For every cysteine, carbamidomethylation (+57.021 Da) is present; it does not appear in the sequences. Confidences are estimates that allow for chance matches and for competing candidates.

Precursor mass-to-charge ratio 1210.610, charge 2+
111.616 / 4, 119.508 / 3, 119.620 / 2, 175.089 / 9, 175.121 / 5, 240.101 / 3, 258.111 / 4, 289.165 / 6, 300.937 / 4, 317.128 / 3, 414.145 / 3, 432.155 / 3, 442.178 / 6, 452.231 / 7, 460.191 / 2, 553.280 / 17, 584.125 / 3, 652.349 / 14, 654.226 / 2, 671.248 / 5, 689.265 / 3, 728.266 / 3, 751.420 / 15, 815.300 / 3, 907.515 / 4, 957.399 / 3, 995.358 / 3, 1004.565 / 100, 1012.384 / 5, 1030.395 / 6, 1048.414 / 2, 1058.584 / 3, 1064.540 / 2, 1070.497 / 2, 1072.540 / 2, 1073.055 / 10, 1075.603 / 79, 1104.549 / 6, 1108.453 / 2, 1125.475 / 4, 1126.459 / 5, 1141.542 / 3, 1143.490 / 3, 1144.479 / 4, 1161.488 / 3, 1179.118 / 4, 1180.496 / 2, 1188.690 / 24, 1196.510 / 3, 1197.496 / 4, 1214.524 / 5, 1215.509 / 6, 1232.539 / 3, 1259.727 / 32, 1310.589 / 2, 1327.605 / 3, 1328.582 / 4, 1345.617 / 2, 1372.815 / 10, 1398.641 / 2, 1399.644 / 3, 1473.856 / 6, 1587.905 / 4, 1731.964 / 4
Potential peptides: {"EQW[+15.9949]NDGSNTLAIAPGVVVTYNR": "90%"}
PTMs: oxidation on W3
Share of listed intensity explained: 84%
Backbone bonds with an ion: 17 of 21
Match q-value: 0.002
Source protein: Arginine deiminase (arcA, A0AAW9JM70)
Order not fixed by the main ion series: E1-Q2, N4-D5, G6-S7, G15-V16
Peak identities: y1 = 175.121 | b2-H2O = 240.101 | b2 = 258.111 | y2 = 289.165 | internal W[+15.9949]N = 317.128 | internal W[+15.9949]ND = 432.155 | b3-H2O = 442.178 | y3 = 452.231 | b3 = 460.191 | y4 = 553.280 | y5 = 652.349 | b5-H2O = 671.248 | b5 = 689.265 | b6-H2O = 728.266 | y6 = 751.420 | b7-H2O = 815.300 | y8 = 907.515 | y9 = 1004.565 | b9-H2O = 1030.395 | b9 = 1048.414 | y10-NH3 = 1058.584 | y20-H2O++ = 1073.055 | y10 = 1075.603 | b10-H2O = 1143.490 | b10-NH3 = 1144.479 | b10 = 1161.488 | y11 = 1188.690 | b11-H2O = 1214.524 | b11-NH3 = 1215.509 | b11 = 1232.539 | y12 = 1259.727 | b12-H2O = 1327.605 | b12-NH3 = 1328.582 | b12 = 1345.617 | y13 = 1372.815 | b13-H2O = 1398.641 | b13-NH3 = 1399.644 | y14 = 1473.856 | y15 = 1587.905 | y17 = 1731.964

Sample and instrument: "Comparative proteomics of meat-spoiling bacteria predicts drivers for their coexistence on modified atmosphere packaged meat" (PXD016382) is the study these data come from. Sample conditions: material: bacterial cells; medium: meat simulation medium; time: exponential growth phase. Protein cleavage by trypsin. Spectra from Q Exactive HF-X, fragmentation method HCD.